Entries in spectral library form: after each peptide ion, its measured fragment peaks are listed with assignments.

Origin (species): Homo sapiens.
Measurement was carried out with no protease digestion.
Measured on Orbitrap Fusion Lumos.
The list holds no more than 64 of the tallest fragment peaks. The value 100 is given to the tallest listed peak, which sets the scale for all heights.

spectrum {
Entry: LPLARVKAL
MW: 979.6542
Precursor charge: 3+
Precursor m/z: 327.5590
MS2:
[867.57,42] y8 / [821.57,15] / [770.52,100] y7
[754.49,42] / [753.50,4] y7-NH3 / [752.51,3]
[736.48,37] / [724.52,9] / [718.47,21]
[708.49,19] / [683.45,2] / [665.44,41] int PLARVK
[657.44,90] y6 / [648.42,2] / [647.40,3]
[640.42,7] y6-NH3 / [639.43,16] / [622.40,3]
[621.42,8] / [611.43,10] / [586.40,5] y5
[568.39,21] / [554.38,12] / [544.36,12]
[537.35,3] int PLARV / [526.34,7] / [509.36,3]
[508.33,3] / [498.35,2] / [459.27,3]
[457.32,3] / [455.31,15] int ARVK / [438.28,8] int PLAR
[425.78,2] y8-NH3++ / [421.25,4] / [367.26,2]
[341.23,4] int LAR / [331.23,2] y3 / [308.97,4]
[266.98,3] / [266.94,9] / [261.50,3]
[250.15,9] / [248.97,17] / [243.15,3]
[230.96,2] / [228.17,2] int VK / [216.12,3]
[214.99,15] / [211.14,8] b2 / [211.12,2]
[207.14,11] / [203.14,9] y2 / [202.11,9]
[183.15,32] a2 / [174.99,4] / [157.13,3]
[154.98,9] / [152.95,5] / [149.10,17]
[136.97,6] / [132.10,13] y1 / [129.10,5]
[123.12,3]
}
Confidence in the match: highly likely, 95%

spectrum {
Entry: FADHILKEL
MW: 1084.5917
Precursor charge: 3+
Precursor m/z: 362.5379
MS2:
[938.53,2] y8 / [867.49,2] y7 / [849.48,2] y7-H2O
[825.44,4] / [807.43,6] / [789.42,7]
[752.46,9] y6 / [736.40,3] / [718.39,4]
[639.38,5] / [621.37,7] / [615.41,2] y5
[603.36,6] / [593.37,2] / [584.28,2] b5
[556.29,1] a5 / [550.30,9] / [532.29,2]
[522.30,2] / [502.32,6] y4 / [484.31,5] y4-H2O
[479.26,3] int DHIL / [471.20,3] b4 / [466.30,1]
[443.20,4] a4 / [437.21,14] int ADHI / [419.20,4]
[409.22,6] / [391.21,2] / [389.24,6] y3
[371.23,4] y3-H2O / [366.18,7] int DHI / [364.23,2] int HIL
[353.22,2] / [346.22,3] / [324.13,28] int ADH
[306.12,9] / [296.13,1] / [286.14,1]
[276.15,1] / [253.25,1] / [253.09,10] int DH
[251.15,5] int HI / [243.15,1] y4-NH3++ / [243.13,11] y2-H2O
[242.19,4] int LK / [241.16,1] / [240.13,3]
[236.07,2] / [235.08,1] / [225.10,3] int DH-CO
[223.16,4] int HI-CO / [205.10,4] / [197.13,5]
[195.11,3] / [191.12,4] a2 / [159.08,1]
[156.08,2] / [141.07,2] / [132.10,6] y1
[129.10,21] / [120.08,100] imm F / [110.07,13] imm H
[102.05,2] imm E
}
Confidence in the match: almost certain, 99%